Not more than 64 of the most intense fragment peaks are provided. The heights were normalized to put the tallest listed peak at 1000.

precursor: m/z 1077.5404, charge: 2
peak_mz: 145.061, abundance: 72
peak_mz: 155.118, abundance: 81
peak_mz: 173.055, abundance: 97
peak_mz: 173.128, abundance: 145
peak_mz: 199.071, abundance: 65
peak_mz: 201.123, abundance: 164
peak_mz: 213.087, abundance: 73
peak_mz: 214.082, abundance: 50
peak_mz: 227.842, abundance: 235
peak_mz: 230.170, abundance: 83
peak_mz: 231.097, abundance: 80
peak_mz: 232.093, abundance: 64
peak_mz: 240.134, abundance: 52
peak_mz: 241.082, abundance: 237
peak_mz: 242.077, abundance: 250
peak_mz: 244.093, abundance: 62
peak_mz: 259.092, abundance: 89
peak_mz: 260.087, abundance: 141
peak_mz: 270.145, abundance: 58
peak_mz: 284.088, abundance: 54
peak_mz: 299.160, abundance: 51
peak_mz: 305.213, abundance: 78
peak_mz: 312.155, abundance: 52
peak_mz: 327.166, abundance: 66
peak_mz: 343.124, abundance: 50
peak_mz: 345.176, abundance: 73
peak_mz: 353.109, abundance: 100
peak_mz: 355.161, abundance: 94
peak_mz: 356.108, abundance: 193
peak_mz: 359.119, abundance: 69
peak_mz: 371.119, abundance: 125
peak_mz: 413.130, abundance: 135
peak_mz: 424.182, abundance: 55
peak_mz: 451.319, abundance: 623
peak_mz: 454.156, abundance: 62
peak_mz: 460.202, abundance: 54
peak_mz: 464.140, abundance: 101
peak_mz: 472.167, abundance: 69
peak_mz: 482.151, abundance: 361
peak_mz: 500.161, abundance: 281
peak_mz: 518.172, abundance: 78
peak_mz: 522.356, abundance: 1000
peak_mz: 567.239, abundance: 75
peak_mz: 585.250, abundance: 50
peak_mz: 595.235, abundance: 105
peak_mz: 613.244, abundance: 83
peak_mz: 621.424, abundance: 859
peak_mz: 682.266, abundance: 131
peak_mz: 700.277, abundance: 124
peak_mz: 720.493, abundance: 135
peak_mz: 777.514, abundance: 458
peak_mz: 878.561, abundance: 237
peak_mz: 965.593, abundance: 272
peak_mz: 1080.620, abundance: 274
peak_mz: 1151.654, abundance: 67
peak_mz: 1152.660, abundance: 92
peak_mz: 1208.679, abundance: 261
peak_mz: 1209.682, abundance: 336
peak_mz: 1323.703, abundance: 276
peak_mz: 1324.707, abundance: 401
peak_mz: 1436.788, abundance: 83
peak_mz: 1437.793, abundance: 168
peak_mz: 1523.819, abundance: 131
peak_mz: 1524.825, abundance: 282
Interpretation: EEDGSLSLDGADSTGVVAK(tmtpro)
ID confidence: 0.99
Competing matches: -
Modified residues: a TMTpro tag on K19; Elemental formula: C83[13C]7H149N21[15N]2O37; Theoretical neutral mass: 2153.0660 Da; Cleavages seen: 15 of 18; Organism: Homo sapiens; Precursor neutral mass: 2153.066 Da; Order taken from the database: D3-S5
Peak identities:
peak_mz: 145.061, abundance: 72, label: GS internal
peak_mz: 155.118, abundance: 81, label: none
peak_mz: 173.055, abundance: 97, label: DG internal
peak_mz: 173.128, abundance: 145, label: SL-CO internal
peak_mz: 199.071, abundance: 65, label: none
peak_mz: 201.123, abundance: 164, label: SL internal
peak_mz: 213.087, abundance: 73, label: none
peak_mz: 214.082, abundance: 50, label: none
peak_mz: 227.842, abundance: 235, label: none
peak_mz: 230.170, abundance: 83, label: none
peak_mz: 231.097, abundance: 80, label: a2
peak_mz: 232.093, abundance: 64, label: none
peak_mz: 240.134, abundance: 52, label: none
peak_mz: 241.082, abundance: 237, label: b2-H2O
peak_mz: 242.077, abundance: 250, label: DGS-H2O internal
peak_mz: 244.093, abundance: 62, label: DGA internal
peak_mz: 259.092, abundance: 89, label: b2
peak_mz: 260.087, abundance: 141, label: DGS internal
peak_mz: 270.145, abundance: 58, label: none
peak_mz: 284.088, abundance: 54, label: none
peak_mz: 299.160, abundance: 51, label: none
peak_mz: 305.213, abundance: 78, label: tag ion
peak_mz: 312.155, abundance: 52, label: none
peak_mz: 327.166, abundance: 66, label: none
peak_mz: 343.124, abundance: 50, label: none
peak_mz: 345.176, abundance: 73, label: GSLS internal
peak_mz: 353.109, abundance: 100, label: none
peak_mz: 355.161, abundance: 94, label: none
peak_mz: 356.108, abundance: 193, label: b3-H2O
peak_mz: 359.119, abundance: 69, label: DGAD internal
peak_mz: 371.119, abundance: 125, label: none
peak_mz: 413.130, abundance: 135, label: b4-H2O
peak_mz: 424.182, abundance: 55, label: none
peak_mz: 451.319, abundance: 623, label: y1
peak_mz: 454.156, abundance: 62, label: none
peak_mz: 460.202, abundance: 54, label: none
peak_mz: 464.140, abundance: 101, label: none
peak_mz: 472.167, abundance: 69, label: none
peak_mz: 482.151, abundance: 361, label: none
peak_mz: 500.161, abundance: 281, label: b5-H2O
peak_mz: 518.172, abundance: 78, label: b5
peak_mz: 522.356, abundance: 1000, label: y2
peak_mz: 567.239, abundance: 75, label: none
peak_mz: 585.250, abundance: 50, label: none
peak_mz: 595.235, abundance: 105, label: none
peak_mz: 613.244, abundance: 83, label: b6-H2O
peak_mz: 621.424, abundance: 859, label: y3
peak_mz: 682.266, abundance: 131, label: none
peak_mz: 700.277, abundance: 124, label: b7-H2O
peak_mz: 720.493, abundance: 135, label: y4
peak_mz: 777.514, abundance: 458, label: y5
peak_mz: 878.561, abundance: 237, label: y6
peak_mz: 965.593, abundance: 272, label: y7
peak_mz: 1080.620, abundance: 274, label: y8
peak_mz: 1151.654, abundance: 67, label: y9
peak_mz: 1152.660, abundance: 92, label: y9 isotope
peak_mz: 1208.679, abundance: 261, label: y10
peak_mz: 1209.682, abundance: 336, label: y10 isotope
peak_mz: 1323.703, abundance: 276, label: y11
peak_mz: 1324.707, abundance: 401, label: y11 isotope
peak_mz: 1436.788, abundance: 83, label: y12
peak_mz: 1437.793, abundance: 168, label: none
peak_mz: 1523.819, abundance: 131, label: y13
peak_mz: 1524.825, abundance: 282, label: none

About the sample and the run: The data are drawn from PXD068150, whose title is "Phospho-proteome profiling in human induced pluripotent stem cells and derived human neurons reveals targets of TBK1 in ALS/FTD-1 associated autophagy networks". The specimen is from Homo sapiens. The sample: method: TMTpro 18-plex, Orbitrap HCD MS2. The enzyme used for digestion was trypsin. Frag. method: HCD.